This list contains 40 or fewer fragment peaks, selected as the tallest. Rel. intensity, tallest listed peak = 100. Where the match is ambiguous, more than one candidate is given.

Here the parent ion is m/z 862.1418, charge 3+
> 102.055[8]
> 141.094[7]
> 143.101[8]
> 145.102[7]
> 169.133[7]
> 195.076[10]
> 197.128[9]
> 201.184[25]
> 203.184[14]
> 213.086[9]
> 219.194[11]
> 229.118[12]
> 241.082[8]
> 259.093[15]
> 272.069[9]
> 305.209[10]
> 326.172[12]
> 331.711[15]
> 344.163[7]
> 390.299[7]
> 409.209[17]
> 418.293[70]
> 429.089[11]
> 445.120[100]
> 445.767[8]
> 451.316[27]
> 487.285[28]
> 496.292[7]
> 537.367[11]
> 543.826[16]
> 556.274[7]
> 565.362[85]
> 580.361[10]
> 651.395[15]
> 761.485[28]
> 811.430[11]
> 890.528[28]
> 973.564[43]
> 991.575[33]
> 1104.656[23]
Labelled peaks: 102.06 [Imm-E] | 169.13 [internal-PV-CO] | 197.13 [internal-PV] | 229.12 [internal-VE] | 241.08 [internal-EE-H2O] | 259.09 [internal-EE] | 305.21 [cleaved tag] | 326.17 [internal-PVE] | 390.30 [a1] | 418.29 [b1] | 451.32 [y1] | 537.37 [a2] | 565.36 [b2] | 580.36 [y2] | 651.40 [y3] | 761.49 [b4] | 811.43 [y4] | 890.53 [b5] | 973.56 [b6-H2O] | 991.58 [b6] | 1104.66 [b7]
Shortlist:
1. (itraq8)-IFPVETLVEEAIQC(cam)AEK(itraq8) [firm]
Modifications: an iTRAQ 8-plex tag on the N-terminus, carbamidomethylation on C14 and an iTRAQ 8-plex tag on K17
Calculated monoisotopic mass: 2583.4079 Da
Mass error: -1.7 ppm
Intensity explained: 60%
Cleavages seen: 10 of 16
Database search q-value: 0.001
Source protein: Enoyl-CoA hydratase, mitochondrial (Echs1, P14604)
Neutral mass: 2583.404 Da

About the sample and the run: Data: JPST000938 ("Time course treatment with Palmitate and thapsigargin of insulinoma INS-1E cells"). The sample analysed here came from Rattus rattus. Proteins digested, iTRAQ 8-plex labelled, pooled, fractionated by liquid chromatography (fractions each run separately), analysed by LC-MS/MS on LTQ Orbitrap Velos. Sample details: material: INS-1E insulinoma cells; strain: INS-1E. The digestion used trypsin. Peptides were fragmented with HCD and the spectra were recorded on LTQ Orbitrap Velos.